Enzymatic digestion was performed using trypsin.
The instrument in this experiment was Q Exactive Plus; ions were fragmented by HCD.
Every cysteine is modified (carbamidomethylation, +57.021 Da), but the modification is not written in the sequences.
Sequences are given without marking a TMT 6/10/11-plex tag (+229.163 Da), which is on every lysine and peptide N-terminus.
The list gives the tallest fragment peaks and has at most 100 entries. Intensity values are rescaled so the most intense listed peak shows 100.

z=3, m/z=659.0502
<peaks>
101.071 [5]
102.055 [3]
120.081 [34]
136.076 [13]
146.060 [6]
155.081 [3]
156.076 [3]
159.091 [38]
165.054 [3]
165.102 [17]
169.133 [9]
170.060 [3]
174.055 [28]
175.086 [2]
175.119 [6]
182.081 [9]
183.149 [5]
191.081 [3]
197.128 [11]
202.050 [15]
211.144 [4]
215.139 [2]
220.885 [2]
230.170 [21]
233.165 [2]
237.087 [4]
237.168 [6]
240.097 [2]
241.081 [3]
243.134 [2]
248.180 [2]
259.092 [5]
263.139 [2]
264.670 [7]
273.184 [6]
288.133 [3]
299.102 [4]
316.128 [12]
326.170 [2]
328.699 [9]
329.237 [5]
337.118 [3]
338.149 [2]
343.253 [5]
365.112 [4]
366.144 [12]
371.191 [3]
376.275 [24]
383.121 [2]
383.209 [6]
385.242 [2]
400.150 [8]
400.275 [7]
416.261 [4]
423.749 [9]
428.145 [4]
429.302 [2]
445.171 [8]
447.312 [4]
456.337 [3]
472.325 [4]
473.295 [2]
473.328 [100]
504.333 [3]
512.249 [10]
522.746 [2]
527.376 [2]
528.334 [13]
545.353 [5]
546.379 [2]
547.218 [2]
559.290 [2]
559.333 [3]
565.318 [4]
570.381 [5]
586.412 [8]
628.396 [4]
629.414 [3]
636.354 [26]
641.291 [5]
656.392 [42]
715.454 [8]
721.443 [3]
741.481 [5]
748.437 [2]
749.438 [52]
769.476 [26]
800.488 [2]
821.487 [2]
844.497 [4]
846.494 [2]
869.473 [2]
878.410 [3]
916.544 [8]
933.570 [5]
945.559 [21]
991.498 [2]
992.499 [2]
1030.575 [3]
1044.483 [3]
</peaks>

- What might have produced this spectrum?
  YTAAIPVWEELPK
Certainty: firm

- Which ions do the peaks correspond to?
  102.055 imm(E) | 136.076 imm(Y) | 159.091 imm(W) | 230.170 whole tag | 237.168 y2++ | 376.275 y1 | 383.209 internal PVW | 445.171 internal WEE | 473.328 y2 | 512.249 internal PVWE | 565.318 b3 | 586.412 y3 | 636.354 b4 | 641.291 internal PVWEE | 715.454 y4 | 721.443 a5 | 749.438 b5 | 844.497 y5 | 846.494 b6 | 945.559 b7 | 1030.575 y6

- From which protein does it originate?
  Phenylalanine--tRNA ligase beta subunit (pheT, A0ABX6NKZ4), residues 706 to 718.

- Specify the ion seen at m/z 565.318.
  Identity of m/z 565.318: b3 - the first 3 residues (YTA), charge 1+.